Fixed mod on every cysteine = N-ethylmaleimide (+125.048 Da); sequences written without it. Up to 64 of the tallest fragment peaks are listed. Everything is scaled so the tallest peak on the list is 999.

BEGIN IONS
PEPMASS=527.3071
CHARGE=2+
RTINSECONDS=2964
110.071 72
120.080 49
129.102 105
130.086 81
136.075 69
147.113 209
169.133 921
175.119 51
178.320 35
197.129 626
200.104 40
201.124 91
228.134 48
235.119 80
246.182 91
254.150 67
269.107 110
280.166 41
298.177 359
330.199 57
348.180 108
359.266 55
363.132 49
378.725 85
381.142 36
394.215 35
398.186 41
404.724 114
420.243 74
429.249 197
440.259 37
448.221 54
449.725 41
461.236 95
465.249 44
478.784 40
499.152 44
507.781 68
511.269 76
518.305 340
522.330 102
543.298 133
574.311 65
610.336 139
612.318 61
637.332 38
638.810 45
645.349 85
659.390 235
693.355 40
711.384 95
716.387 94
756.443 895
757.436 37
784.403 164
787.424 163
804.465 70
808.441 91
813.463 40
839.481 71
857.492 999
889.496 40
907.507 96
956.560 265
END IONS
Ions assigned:
- 110.071: imm H
- 129.102: y1-H2O
- 130.086: y1-NH3
- 136.075: imm Y
- 147.113: y1
- 169.133: a2
- 197.129: b2
- 201.124: internal-VT
- 235.119: internal-PH
- 246.182: y2
- 280.166: b3-H2O
- 298.177: b3
- 330.199: y5++
- 348.180: b6++
- 359.266: y3
- 378.725: y6++
- 398.186: internal-PHY
- 404.724: b7++
- 420.243: y7-H2O++
- 429.249: y7++
- 478.784: y8++
- 511.269: internal-PHYL
- 518.305: parent-H2O++
- 522.330: y4
- 610.336: internal-PHYLV
- 659.390: y5
- 756.443: y6
- 808.441: b7
- 839.481: y7-H2O
- 857.492: y7
- 889.496: b8-H2O
- 907.507: b8
- 956.560: y8
Assignment: PVTPHYLVK (0.99)
Elemental formula: C51H80N12O12 | Calculated mass: 1052.6019 Da | Mass error: -2.1 ppm | Explained intensity: 77% | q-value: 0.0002 | Cleavage: one end was not made by the enzyme | Order not fixed by the main ion series: none

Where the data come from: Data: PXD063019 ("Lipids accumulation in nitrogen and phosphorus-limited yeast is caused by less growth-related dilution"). Species in the dataset: Yarrowia lipolytica and Rhodotorula toruloides. Experimental condition: strain: IFO0880; material: cells; method: label-free data-dependent acquisition, Orbitrap Fusion Lumos. Cleavage enzyme: trypsin. Fragmentation type: HCD.